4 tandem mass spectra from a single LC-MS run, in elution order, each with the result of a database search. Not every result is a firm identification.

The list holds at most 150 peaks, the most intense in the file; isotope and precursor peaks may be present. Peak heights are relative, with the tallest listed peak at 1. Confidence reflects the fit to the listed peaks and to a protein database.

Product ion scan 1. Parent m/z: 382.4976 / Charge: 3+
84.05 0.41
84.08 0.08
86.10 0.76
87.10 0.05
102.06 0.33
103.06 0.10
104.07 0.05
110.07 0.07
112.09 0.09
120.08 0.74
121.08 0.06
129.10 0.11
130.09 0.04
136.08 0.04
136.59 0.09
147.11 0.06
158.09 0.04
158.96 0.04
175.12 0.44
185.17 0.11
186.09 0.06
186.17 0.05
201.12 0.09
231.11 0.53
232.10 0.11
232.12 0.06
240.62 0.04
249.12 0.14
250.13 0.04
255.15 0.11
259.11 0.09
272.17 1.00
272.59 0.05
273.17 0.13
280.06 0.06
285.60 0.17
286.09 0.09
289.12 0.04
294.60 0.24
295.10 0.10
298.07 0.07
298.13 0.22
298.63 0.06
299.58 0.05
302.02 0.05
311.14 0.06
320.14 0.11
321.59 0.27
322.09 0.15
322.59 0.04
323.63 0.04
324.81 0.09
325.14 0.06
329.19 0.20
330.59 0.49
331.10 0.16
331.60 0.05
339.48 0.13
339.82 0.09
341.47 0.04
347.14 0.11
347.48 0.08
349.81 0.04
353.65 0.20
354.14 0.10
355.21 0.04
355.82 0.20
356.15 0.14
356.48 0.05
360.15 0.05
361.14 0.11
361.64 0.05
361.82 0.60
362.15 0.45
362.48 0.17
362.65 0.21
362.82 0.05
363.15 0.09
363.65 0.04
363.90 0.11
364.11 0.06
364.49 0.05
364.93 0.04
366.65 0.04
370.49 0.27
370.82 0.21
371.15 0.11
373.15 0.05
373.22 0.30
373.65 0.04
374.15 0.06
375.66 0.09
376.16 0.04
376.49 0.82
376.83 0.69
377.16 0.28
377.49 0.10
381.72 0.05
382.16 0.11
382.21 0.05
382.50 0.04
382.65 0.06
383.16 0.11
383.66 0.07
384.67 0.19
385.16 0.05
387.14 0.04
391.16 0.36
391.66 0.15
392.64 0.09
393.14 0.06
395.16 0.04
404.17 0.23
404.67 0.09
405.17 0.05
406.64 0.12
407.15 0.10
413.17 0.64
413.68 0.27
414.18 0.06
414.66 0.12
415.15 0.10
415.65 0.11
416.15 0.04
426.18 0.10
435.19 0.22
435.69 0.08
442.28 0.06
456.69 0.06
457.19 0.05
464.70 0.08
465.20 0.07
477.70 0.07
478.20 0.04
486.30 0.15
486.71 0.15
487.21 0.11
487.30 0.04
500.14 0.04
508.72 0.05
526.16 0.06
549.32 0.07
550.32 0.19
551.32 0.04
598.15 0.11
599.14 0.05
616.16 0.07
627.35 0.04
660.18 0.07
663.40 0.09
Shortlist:
  EFTEDLTPR plus a calcium ion in place of two protons (+37.947 Da), site not determined [fairly high, 90%]
Peak annotations: y2 = 272.17, prec-18(3+) = 376.49, imm L/I = 86.10, imm F = 120.08, prec-18(3+) M+1 = 376.83, y1 = 175.12, imm E-18 = 84.05, a1 = 102.06, y3 = 373.22, prec-18(3+) M+2 = 377.16, y7(2+) = 435.19, y6(2+) = 384.67, y4 = 486.30, a2 = 249.12, y2 M+1 = 273.17, y8(3+) = 339.48, y5(2+) = 320.14, y2-17 = 255.15, y7-18(2+) = 426.18, prec-18(3+) M+3 = 377.49, b2-18 = 259.11, y2(2+) = 136.59, imm R-17 = 112.09, y6-18(2+) = 375.66, y8(3+) M+1 = 339.82, y7(2+) M+1 = 435.69, b5 = 660.18, imm F M+1 = 121.08, y5-18(2+) = 311.14, b3-18 = 360.15, y8(2+) = 508.72, imm L/I M+1 = 87.10, y4 M+1 = 487.30, a2 M+1 = 250.13, y6-18(2+) M+1 = 376.16, y3-18 = 355.21, y1-17 = 158.09, prec(3+) = 382.50

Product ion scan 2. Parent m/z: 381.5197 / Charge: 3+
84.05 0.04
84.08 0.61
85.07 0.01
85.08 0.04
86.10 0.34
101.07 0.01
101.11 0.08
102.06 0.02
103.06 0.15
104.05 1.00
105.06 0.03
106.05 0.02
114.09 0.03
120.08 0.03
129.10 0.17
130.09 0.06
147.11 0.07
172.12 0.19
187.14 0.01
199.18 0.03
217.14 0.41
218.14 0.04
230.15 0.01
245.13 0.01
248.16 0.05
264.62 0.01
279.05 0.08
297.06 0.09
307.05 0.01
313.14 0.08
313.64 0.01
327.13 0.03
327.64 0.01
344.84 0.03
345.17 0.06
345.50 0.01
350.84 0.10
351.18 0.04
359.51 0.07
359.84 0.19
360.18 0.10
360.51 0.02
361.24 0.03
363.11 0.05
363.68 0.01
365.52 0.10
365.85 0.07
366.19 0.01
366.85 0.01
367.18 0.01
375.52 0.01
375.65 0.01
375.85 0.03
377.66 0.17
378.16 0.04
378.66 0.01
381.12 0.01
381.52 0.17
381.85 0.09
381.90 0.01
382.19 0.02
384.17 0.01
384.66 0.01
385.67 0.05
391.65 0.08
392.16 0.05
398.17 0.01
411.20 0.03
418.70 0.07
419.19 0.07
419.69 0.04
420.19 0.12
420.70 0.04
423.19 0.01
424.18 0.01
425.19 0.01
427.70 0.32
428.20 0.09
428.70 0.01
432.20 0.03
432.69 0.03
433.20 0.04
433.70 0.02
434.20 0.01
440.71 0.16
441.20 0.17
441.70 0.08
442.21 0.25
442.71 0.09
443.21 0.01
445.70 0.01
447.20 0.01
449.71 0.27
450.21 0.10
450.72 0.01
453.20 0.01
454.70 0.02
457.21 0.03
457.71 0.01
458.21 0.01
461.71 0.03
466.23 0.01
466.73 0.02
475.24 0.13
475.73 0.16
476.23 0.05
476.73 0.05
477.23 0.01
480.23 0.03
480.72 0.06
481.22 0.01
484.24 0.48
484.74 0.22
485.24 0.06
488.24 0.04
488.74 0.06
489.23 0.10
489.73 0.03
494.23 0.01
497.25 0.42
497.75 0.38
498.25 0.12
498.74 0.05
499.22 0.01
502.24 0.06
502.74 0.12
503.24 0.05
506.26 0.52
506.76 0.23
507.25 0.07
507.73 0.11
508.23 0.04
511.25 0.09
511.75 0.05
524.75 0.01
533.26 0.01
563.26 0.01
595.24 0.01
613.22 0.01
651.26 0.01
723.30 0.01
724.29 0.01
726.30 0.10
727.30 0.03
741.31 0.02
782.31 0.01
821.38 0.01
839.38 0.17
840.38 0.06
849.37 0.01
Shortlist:
  MIIQEELTK with a calcium ion in place of two protons (+37.947 Da); the site is not settled [fairly high, 90%]
Peak annotations: imm M = 104.05, imm K-17 = 84.08, y8(2+) = 506.26, y8-18(2+) = 497.25, a2 = 217.14, y8-18(2+) M+1 = 497.75, imm L/I = 86.10, y7(2+) = 449.71, y8(2+) M+1 = 506.76, prec(3+) = 381.52, y7-17(2+) = 441.20, y1-18 = 129.10, y7-18(2+) = 440.71, y8-18(2+) M+2 = 498.25, y7(2+) M+1 = 450.21, prec(3+) M+1 = 381.85, y7-17(2+) M+1 = 441.70, imm K = 101.11, y1 = 147.11, y1-17 = 130.09, y2 = 248.16, imm E-18 = 84.05, imm K-17 M+1 = 85.08, a2 M+1 = 218.14, imm M M+1 = 105.06, y3 = 361.24, prec-17(3+) = 375.85, imm E = 102.06, prec(3+) M+2 = 382.19, b2 = 245.13, b6 = 782.31, imm Q = 101.07, y6-18(2+) = 384.17, y6-17(2+) = 384.66, y7(2+) M+2 = 450.72, prec-18(3+) = 375.52, y4(2+) = 264.62, y2-18 = 230.15

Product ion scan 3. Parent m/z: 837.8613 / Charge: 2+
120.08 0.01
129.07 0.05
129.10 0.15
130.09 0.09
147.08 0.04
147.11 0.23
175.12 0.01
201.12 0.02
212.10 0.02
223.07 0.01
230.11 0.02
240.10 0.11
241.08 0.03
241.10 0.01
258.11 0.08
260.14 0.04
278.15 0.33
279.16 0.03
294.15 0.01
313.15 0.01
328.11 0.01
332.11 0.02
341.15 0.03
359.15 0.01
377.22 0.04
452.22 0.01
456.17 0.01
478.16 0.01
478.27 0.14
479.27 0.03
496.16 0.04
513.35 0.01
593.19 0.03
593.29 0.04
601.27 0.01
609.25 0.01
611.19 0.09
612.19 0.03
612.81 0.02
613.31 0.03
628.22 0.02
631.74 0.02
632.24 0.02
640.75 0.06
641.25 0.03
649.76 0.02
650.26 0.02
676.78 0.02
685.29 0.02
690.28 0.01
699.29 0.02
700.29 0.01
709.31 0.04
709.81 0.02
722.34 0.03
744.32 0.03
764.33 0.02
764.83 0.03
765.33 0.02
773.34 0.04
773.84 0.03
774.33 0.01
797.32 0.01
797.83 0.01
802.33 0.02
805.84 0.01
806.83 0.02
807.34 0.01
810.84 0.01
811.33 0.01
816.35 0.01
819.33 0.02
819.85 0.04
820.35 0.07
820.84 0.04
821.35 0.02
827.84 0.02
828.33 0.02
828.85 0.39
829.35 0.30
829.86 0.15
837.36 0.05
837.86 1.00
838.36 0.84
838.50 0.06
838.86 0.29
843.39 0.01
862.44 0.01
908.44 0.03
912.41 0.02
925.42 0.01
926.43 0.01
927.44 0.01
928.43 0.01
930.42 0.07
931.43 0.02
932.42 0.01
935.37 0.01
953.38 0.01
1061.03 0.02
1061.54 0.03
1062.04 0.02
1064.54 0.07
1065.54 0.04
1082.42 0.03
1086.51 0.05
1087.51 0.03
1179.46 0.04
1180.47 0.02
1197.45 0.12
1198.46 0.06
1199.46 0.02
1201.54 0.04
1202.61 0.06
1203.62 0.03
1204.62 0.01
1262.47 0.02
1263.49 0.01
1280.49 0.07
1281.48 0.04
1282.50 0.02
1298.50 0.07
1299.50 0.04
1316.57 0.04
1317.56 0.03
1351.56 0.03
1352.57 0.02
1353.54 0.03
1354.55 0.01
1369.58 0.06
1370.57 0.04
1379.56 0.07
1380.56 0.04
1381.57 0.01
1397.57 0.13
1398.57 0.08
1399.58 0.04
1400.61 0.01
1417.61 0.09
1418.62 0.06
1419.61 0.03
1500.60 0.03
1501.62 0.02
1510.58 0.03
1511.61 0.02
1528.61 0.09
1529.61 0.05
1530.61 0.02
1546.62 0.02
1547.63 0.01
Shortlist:
  EQTDDGVSVEDTVMK, carrying a sodium ion in place of a proton (+21.982 Da) at an undetermined site [fairly high, 90%]
Peak annotations: prec(2+) = 837.86, prec(2+) M+1 = 838.36, prec-18(2+) = 828.85, y2 = 278.15, prec-18(2+) M+1 = 829.35, prec(2+) M+2 = 838.86, y1 = 147.11, prec-18(2+) M+2 = 829.86, y1-18 = 129.10, y4 = 478.27, b13 = 1397.57, b11 = 1197.45, b2-18 = 240.10, y1-17 = 130.09, y13 = 1417.61, b14 = 1528.61, b2 = 258.11, b13 M+1 = 1398.57, b12 = 1298.50, b12-18 = 1280.49, b13-18 = 1379.56, y8 = 930.42, a13 = 1369.58, y13 M+1 = 1418.62, b11 M+1 = 1198.46, b14 M+1 = 1529.61, y10 = 1086.51, b13-18 M+1 = 1380.56, y13(2+) = 709.31, y12 = 1316.57, y14(2+) = 773.34, b12-18 M+1 = 1281.48, y5 = 593.29, y11 = 1201.54, y3 = 377.22, y2-18 = 260.14, b12 M+1 = 1299.50, b13 M+2 = 1399.58, y2 M+1 = 279.16, b14-18 = 1510.58, b3-18 = 341.15, y14-17(2+) = 764.83, b2-17 = 241.08, b10 = 1082.42, y4 M+1 = 479.27, y6 = 744.32, y14(2+) M+1 = 773.84, y10 M+1 = 1087.51, y13 M+2 = 1419.61, y8 M+1 = 931.43, b6-18 = 628.22, internal TV = 201.12, b14 M+2 = 1530.61, b11 M+2 = 1199.46, y13(2+) M+1 = 709.81, y8-18 = 912.41, internal TDD = 332.11, y14-18(2+) = 764.33, y14-17(2+) M+1 = 765.33, a2 = 230.11, b4-18 = 456.17, y7 = 843.39, b3 = 359.15, b2-18 M+1 = 241.10

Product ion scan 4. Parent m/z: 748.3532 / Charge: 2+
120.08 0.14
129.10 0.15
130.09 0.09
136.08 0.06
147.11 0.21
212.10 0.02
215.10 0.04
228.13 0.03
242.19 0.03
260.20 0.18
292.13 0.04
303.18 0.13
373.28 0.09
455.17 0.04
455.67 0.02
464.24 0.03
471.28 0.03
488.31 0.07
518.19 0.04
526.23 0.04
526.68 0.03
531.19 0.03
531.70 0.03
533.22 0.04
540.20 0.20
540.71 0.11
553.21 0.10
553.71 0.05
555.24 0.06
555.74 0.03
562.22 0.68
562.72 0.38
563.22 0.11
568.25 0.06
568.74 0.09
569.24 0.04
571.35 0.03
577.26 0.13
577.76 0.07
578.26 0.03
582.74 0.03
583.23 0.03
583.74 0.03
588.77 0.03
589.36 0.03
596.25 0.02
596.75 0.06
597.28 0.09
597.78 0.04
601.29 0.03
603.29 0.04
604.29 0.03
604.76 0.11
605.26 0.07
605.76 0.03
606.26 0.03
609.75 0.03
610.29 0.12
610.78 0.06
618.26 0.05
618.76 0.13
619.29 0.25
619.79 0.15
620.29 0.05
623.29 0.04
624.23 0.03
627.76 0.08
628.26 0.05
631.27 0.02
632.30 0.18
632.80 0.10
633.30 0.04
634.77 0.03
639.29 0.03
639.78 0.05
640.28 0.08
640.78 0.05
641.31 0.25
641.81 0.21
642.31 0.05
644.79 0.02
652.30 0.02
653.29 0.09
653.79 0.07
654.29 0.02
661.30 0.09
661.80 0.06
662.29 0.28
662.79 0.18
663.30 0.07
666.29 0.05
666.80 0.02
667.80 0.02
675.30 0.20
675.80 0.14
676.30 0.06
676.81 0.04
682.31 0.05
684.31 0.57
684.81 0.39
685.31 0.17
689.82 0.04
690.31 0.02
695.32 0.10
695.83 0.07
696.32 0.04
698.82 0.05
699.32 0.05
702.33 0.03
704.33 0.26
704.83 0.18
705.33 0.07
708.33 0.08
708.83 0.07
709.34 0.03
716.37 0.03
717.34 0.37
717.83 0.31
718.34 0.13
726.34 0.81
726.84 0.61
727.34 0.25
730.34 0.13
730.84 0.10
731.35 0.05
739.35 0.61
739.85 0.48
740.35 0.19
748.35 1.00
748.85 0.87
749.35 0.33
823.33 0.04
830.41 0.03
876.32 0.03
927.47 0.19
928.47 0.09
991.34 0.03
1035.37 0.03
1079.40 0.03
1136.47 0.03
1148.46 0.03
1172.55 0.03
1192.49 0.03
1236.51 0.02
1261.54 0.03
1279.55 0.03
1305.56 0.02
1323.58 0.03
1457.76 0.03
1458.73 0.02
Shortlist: none found

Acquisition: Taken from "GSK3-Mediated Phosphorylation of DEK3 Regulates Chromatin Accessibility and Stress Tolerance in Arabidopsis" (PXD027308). Organism of origin: Arabidopsis thaliana. 10-day-old seedlings formaldehyde cross-linked; nuclei isolated, chromatin sonicated; anti-GFP immunoprecipitation; glycine elution, trypsin digestion; nanoLC (UltiMate 3000, 2 h gradient) on Q Exactive. Sample details: material: seedling nuclei; time: 10 days old; genotype: DEK3 T313D-GFP (phospho-mimic); treatment: GFP immunoprecipitation; extract: anti-GFP pull-down of cross-linked nuclear extract. Proteins were digested with trypsin. Spectra were acquired by HCD fragmentation; the instrument was Q Exactive.